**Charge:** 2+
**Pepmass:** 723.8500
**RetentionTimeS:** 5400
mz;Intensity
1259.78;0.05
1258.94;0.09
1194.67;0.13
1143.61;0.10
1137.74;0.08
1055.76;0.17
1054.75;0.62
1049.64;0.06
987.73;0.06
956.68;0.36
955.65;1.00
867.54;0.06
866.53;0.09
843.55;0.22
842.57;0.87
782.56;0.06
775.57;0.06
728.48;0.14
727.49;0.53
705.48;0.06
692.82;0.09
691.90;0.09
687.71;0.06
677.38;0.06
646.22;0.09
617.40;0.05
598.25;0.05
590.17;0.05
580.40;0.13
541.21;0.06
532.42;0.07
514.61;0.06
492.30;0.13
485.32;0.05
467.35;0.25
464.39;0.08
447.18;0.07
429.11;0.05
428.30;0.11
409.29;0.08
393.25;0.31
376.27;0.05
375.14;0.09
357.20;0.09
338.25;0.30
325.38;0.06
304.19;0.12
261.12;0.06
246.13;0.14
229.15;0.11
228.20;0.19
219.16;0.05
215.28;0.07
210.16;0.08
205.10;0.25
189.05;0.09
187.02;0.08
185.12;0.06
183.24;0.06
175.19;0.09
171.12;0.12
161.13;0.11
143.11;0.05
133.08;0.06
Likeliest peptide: STGM[Oxidation]VLDFIEYR, probability 0.99
Modifications: oxidation on M4 | Chemical formula: C64H99N15O21S | Error: -0.4 ppm | Bond coverage: 10 of 11 | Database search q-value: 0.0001 | Protein: DNA-directed RNA polymerase subunit beta (rpoB, Q9RVV9) | Position in protein: 69-80 | Species: Deinococcus radiodurans | Observed mass: 1445.685 Da | Residues whose order the peaks leave open: S1-T2
Peak labels:
175.19,y1
338.25,y2
467.35,y3
580.40,y4
727.49,y5
842.57,y6
955.65,y7
1054.75,y8
189.05,b2
246.13,b3
393.25,b4
492.30,b5
867.54,b8
171.12,b2-H2O
228.20,b3-H2O
375.14,b4-H2O
161.13,a2
464.39,a5
728.48,y5 isotope
843.55,y6 isotope
956.68,y7 isotope
1055.76,y8 isotope

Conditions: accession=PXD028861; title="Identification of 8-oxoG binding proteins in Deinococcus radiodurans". Organism(s): Deinococcus radiodurans R1 = ATCC 13939 = DSM 20539. Recorded for this sample: strain: R1 (ATCC 13939); material: whole-cell lysate; genotype: wild type; treatment: 8-oxoG-modified RNA bait; medium: TGY; time: harvested at OD600 0.8; extract: RNA affinity pull-down eluate. Cleaved with trypsin. Fragmentation | HCD. Fragment tolerance: 0.5 m/z.